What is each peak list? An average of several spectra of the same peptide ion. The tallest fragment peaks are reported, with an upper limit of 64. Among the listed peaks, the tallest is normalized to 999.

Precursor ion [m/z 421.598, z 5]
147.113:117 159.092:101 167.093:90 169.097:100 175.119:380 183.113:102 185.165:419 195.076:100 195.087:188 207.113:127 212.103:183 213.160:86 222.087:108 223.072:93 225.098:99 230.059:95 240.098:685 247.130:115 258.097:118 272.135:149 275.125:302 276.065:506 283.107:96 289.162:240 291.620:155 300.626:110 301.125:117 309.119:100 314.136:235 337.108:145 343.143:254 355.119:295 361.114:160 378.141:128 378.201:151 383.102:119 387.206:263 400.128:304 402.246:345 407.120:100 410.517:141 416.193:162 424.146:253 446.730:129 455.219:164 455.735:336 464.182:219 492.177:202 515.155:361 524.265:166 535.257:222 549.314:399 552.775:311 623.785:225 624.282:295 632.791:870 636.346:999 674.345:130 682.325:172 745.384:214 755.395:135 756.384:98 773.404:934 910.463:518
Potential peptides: {"E(pyro)QC(cam)DLLVC(cam)GHHHSFINR": 0.99}
Mods: cyclisation to pyroglutamate on E1, carbamidomethylation on C3 and carbamidomethylation on C8
Bonds covered: 14 of 16
Protein: Universal stress protein D (uspD, P0AAB8)
Order not fixed by the main ion series: E1-Q2
Labelled peaks: y1 +R = 175.12, y2 +N = 289.16, y3 +I = 402.25, y4 +F = 549.31, y5 +S = 636.35, y6 +H = 773.40, y6++ = 387.21, y7 +H = 910.46, y7++ = 455.74, y8++ +H = 524.27, y9++ +G = 552.78, y10++ +C(cam) = 632.79, y11++ +V = 682.33, y11+++ = 455.22, b2 +E(pyro)Q = 240.10, b3 +C(cam) = 400.13, b4 +D = 515.16, y2-NH3 = 272.14, y6-H2O = 755.40, y6-NH3 = 756.38, y6-H2O++ = 378.20, y7-H2O++ = 446.73, y10-H2O++ = 623.79, y10-NH3++ = 624.28, b2-H2O = 222.09, b2-NH3 = 223.07, b3-NH3 = 383.10, a2 = 212.10, GH-CO internal = 167.09, LV-CO internal = 185.17, GH internal = 195.09, LV internal = 213.16, HS internal = 225.10, HH-CO internal = 247.13, HH internal = 275.13, C(cam)D internal = 276.07, C(cam)GH internal = 355.12, C(cam)GHH internal = 492.18

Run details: Organism: Escherichia coli. Tandem mass spectra were obtained by HCD.